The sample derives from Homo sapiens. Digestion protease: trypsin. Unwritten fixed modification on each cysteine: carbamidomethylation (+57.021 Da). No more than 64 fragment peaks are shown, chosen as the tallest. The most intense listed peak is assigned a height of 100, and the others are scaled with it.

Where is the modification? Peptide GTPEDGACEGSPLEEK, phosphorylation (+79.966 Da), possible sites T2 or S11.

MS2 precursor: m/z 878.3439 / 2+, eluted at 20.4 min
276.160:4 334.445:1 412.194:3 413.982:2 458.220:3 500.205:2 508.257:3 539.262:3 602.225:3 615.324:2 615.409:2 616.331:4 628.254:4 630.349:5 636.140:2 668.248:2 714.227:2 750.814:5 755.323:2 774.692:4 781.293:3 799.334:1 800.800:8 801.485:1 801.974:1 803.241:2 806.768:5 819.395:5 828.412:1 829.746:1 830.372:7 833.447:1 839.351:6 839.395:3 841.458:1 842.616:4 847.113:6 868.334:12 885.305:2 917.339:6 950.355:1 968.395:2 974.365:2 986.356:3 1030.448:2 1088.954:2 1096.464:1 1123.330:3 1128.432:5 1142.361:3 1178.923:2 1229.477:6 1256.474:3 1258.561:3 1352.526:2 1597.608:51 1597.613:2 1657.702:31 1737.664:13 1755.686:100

With the modification on S11 there is a fit to y7 at 839.351, b9 at 917.339 and y14 at 1597.608; with it on T2 there is not. The peptide is GTPEDGACEGS[+79.9663]PLEEK; the site is S11.

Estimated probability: 99%
Assignments:
ion	m/z
y2	276.160
b5	500.205
y5	615.324
b7	628.254
y7	839.351
b9	917.339
y8	968.395
b10	974.365
y9-H3PO4	1030.448
b11-H2O	1123.330
y9	1128.432
y11	1256.474
y14	1597.608
precursor	1755.686